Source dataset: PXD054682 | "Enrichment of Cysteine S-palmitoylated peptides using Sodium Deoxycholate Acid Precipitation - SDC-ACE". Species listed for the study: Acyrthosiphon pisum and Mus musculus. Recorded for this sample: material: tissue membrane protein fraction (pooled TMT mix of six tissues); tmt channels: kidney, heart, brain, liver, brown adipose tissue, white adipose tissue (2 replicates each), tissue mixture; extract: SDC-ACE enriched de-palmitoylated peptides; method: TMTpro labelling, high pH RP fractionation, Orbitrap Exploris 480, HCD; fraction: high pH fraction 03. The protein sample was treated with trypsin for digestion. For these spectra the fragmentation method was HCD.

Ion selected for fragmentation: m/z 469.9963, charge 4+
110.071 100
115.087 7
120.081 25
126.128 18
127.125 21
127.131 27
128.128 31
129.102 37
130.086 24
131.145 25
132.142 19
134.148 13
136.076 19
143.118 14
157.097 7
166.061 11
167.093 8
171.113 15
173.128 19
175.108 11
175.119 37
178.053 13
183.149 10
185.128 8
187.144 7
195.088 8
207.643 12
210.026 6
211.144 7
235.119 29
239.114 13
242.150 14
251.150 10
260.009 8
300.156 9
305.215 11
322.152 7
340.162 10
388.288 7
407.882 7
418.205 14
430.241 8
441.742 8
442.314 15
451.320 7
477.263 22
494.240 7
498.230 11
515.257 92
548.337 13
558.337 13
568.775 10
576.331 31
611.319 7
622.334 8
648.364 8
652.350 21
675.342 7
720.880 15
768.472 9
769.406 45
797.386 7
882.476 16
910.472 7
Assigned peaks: 175.12 is y1 +R | 418.21 is y3 +NE | 515.26 is y4 +P | 652.35 is y10(2+) | 720.88 is y11(2+) +H | 769.41 is y12(2+) +P | 340.16 is b3 +TTH | 568.78 is b9(2+) | 498.23 is y4-NH3 | 611.32 is y5-NH3 | 322.15 is b3-H2O | 175.11 is a2 | 797.39 is int PHFVRC(+57.02) | 110.07 is imm H | 120.08 is imm F
Best match: TTHPHFVRC(+57.02)IIPNER
Confidence: 99%
Could also be: nothing close
Intensity explained: 38%
Bond coverage: 7 of 14
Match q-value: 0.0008
Protein match: Myosin-6 (Myh6, Q02566)
Protein's organism: Mus musculus